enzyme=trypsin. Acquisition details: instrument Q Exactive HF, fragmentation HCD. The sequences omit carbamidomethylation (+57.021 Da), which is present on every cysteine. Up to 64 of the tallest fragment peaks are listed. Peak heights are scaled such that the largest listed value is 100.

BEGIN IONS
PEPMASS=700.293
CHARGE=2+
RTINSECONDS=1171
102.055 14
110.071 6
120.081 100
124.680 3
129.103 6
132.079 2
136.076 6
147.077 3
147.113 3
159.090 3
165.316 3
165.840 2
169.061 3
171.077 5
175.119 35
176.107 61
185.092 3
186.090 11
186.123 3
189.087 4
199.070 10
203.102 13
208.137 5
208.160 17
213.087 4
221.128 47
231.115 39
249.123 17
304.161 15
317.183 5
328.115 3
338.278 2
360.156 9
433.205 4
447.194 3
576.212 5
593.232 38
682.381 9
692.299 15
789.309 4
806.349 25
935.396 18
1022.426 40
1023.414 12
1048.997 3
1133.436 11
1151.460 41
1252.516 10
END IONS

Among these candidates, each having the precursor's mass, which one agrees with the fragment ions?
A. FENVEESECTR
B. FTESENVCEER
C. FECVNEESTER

B, peptide FTESENVCEER.

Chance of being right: 0.99
Fragment matches: 175.119: y(1), 304.161: y(2), 433.205: y(3), 593.232: y(4), 692.299: y(5), 806.349: y(6), 935.396: y(7), 1022.426: y(8), 1151.460: y(9), 1252.516: y(10), 249.123: b(2), 576.212: y(4)-NH3, 789.309: y(6)-NH3, 1133.436: y(9)-H2O, 231.115: b(2)-H2O, 360.156: b(3)-H2O, 447.194: b(4)-H2O, 221.128: a(2), 102.055: E immonium, 120.081: F immonium